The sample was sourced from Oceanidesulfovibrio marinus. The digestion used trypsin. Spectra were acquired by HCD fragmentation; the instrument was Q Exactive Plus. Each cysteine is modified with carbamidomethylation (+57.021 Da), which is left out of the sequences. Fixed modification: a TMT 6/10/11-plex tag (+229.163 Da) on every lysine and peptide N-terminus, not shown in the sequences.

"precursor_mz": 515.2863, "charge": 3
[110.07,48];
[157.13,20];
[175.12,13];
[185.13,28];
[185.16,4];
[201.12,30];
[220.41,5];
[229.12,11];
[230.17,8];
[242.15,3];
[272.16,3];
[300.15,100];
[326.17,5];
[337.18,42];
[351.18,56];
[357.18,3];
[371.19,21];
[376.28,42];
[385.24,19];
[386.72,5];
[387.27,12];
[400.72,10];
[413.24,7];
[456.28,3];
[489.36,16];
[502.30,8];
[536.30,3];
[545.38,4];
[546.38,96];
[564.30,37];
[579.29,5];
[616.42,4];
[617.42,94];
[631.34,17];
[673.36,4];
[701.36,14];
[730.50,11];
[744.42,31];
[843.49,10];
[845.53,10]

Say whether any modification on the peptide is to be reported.
No, none.

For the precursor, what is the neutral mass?
1542.837 Da, obtained as 3 × (m/z − 1.00728).

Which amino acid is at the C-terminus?
R (arginine).

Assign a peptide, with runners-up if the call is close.
* YGGGHVIEDLVR [confident]

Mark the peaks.
110.07 imm. H, 175.12 y1, 230.17 intact tag, 351.18 b5²⁺, 387.27 y3, 400.72 b6²⁺, 502.30 y4, 536.30 a4, 564.30 b4, 579.29 b9²⁺, 631.34 y5, 673.36 a5, 701.36 b5, 744.42 y6, 843.49 y7

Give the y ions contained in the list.
y1, y3, y4, y5, y6 and y7.

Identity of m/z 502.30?
m/z 502.30 represents y4, namely the last 4 residues (DLVR), charge 1+.

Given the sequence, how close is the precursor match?
That is an error of +0.9 ppm, since the calculated m/z is 515.2859.